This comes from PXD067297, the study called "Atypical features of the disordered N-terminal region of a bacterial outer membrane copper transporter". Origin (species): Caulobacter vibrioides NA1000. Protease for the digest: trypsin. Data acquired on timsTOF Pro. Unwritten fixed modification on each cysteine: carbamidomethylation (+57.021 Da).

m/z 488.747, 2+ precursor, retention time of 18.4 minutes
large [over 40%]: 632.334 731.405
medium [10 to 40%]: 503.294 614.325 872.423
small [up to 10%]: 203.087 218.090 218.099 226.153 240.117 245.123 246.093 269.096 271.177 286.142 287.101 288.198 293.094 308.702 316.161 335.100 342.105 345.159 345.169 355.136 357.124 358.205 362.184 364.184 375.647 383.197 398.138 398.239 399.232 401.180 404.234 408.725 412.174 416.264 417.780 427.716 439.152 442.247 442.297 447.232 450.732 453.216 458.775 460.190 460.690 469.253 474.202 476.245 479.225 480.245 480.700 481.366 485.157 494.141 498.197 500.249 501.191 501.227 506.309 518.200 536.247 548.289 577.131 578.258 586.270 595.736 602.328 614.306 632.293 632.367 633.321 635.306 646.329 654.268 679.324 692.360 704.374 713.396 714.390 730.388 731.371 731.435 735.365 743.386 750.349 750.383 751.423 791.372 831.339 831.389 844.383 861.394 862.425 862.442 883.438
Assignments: 731.405 is y6 | 632.334 is y5 | 503.294 is y4 | 614.325 is y5-H2O | 288.198 is y2 | 345.159 is b3 | 416.264 is y3 | 714.390 is y6-NH3 | 862.442 is y7 | 399.232 is y3-NH3 | 246.093 is b2 | 218.099 is a2 | 474.202 is b4 | 271.177 is y2-NH3 | 713.396 is y6-H2O
Best match: NMVESQIR
Conf.: very high
Also possible: n/a
Calculated mass: 975.4808 Da; Share of listed intensity explained: 53%; Bonds covered: 6 of 7; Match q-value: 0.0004; Termini: one end was not made by the enzyme